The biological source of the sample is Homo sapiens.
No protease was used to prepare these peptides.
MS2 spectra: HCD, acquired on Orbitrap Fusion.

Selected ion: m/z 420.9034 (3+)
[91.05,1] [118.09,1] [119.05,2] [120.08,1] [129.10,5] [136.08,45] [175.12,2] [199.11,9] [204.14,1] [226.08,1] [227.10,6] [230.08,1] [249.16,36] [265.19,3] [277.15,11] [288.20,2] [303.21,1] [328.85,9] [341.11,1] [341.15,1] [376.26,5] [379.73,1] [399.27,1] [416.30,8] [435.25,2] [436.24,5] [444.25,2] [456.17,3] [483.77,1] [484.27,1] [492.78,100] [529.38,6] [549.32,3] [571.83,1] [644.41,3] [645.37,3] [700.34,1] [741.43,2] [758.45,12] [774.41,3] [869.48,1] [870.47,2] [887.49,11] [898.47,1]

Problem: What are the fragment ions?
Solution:
288.20 → y2 +RL
416.30 → y3 +K
529.38 → y4 +L
265.19 → y4 2+
644.41 → y5 +D
758.45 → y6 +N
379.73 → y6 2+
887.49 → y7 +E
444.25 → y7 2+
492.78 → y8 2+ +P
328.85 → y8 3+
549.32 → y9 2+ +L
277.15 → b2 +YL
399.27 → y3-NH3
741.43 → y6-NH3
869.48 → y7-H2O
870.47 → y7-NH3
435.25 → y7-H2O 2+
483.77 → y8-H2O 2+
484.27 → y8-NH3 2+
249.16 → a2
199.11 → internal-PE-CO
227.10 → internal-PE
230.08 → internal-ND
341.15 → internal-PEN
456.17 → internal-PEND
136.08 → immonium Y

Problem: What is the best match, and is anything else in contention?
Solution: YLPENDLKRL, near certain, 99%